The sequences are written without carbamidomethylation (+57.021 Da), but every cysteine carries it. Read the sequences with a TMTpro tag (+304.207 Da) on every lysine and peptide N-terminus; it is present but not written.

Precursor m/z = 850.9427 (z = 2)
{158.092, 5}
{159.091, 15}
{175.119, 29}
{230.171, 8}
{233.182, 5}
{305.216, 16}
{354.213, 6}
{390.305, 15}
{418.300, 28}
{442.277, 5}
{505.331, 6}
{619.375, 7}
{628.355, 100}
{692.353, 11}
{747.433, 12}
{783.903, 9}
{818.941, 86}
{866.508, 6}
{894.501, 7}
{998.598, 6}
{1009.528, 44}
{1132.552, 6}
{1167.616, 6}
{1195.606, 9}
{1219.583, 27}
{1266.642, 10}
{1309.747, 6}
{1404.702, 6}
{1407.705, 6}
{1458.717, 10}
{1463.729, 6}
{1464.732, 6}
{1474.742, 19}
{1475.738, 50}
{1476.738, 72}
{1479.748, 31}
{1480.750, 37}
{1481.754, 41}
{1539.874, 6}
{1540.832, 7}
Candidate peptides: {"ISNQFDWALM[Oxidation]R": "near certain, 99%"}
Mods: oxidation on M10; Theoretical neutral mass: 1699.8677 Da; Precursor error: +1.9 ppm; Intensity explained: 57%; Backbone bonds with an ion: 9 of 10; From protein: Leucine-rich PPR motif-containing protein, mitochondrial (LRPPRC, P42704); Position in protein: 79-89; Organism: Homo sapiens; Residues whose order the peaks leave open: L9-M10
Peak annotations:
- 158.09: y1-NH3
- 159.09: W immonium
- 175.12: y1
- 305.22: whole tag
- 390.31: a1
- 418.30: b1
- 442.28: y4-CH4SO
- 505.33: b2
- 619.38: b3
- 628.36: y5-CH4SO
- 692.35: y5
- 747.43: b4
- 818.94: prec-CH4SO 2+
- 866.51: a5
- 894.50: b5
- 1009.53: b6
- 1132.55: y9-CH4SO
- 1167.62: a7
- 1195.61: b7
- 1219.58: y10-CH4SO
- 1266.64: b8

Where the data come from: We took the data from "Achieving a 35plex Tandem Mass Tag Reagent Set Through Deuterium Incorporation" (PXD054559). In terms of species, the sample is from Homo sapiens. Sample conditions: material: cells. enzyme=trypsin. Tandem mass spectra were obtained by HCD.